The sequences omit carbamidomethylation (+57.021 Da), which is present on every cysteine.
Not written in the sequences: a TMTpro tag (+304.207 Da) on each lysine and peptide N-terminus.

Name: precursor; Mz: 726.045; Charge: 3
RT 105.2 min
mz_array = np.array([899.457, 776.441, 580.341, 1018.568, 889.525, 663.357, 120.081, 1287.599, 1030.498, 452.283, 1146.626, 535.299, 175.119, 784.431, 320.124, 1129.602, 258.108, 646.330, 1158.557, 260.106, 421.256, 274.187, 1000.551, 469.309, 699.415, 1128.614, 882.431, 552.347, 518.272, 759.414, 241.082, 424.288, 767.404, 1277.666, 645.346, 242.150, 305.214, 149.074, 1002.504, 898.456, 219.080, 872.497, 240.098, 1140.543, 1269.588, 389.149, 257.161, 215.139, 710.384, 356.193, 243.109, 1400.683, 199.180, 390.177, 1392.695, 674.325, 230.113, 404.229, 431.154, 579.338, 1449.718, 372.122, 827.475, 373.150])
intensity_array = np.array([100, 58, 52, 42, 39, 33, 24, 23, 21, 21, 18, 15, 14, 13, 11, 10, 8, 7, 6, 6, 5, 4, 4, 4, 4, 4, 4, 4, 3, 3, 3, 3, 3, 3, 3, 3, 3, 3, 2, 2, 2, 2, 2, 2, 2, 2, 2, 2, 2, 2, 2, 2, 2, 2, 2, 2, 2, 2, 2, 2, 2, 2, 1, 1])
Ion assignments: 120.081: F immonium | 175.119: y1 | 230.113: internal-QE-CO | 240.098: internal-QE-H2O | 242.150: internal-IQ | 243.109: internal-QN | 257.161: y2-NH3 | 258.108: internal-QE | 260.106: internal-MQ | 274.187: y2 | 305.214: cleaved tag | 320.124: internal-FGD | 356.193: internal-IQN | 389.149: internal-MQE | 390.177: internal-QNF | 404.229: y3-NH3 | 421.256: y3 | 424.288: a1 | 452.283: b1 | 518.272: y4-NH3 | 535.299: y4 | 552.347: a2 | 580.341: b2 | 646.330: y5-NH3 | 663.357: y5 | 699.415: a3 | 710.384: b3-NH3 | 759.414: y6-NH3 | 767.404: b4-NH3 | 776.441: y6 | 784.431: b4 | 872.497: y7-NH3 | 882.431: b5-NH3 | 889.525: y7 | 899.457: b5 | 1000.551: y8-H2O | 1002.504: a6 | 1018.568: y8 | 1030.498: b6 | 1128.614: y9-H2O | 1129.602: y9-NH3 | 1140.543: b7-H2O | 1146.626: y9 | 1158.557: b7 | 1269.588: b8-H2O | 1277.666: y10 | 1287.599: b8 | 1392.695: y11 | 1400.683: b9 | 1449.718: y12
Candidates: {"FQFGDMQEIIQNFVR": "99%"}
PTMs: only the fixed ones; Calculated mass: 2175.1108 Da; Cleavages seen: 14 of 14; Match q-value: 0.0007; Source protein: Protein NDRG2 (Ndrg2, Q8VBU2); Taxon: Rattus norvegicus; Cleavage: one end was not made by the enzyme; Residues whose order the peaks leave open: none

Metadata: The sample analysed here came from Rattus norvegicus. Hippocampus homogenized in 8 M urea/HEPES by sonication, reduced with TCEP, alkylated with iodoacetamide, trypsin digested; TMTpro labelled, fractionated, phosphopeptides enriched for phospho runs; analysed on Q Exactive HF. Protease for the digest: trypsin. The instrument in this experiment was Q Exactive HF.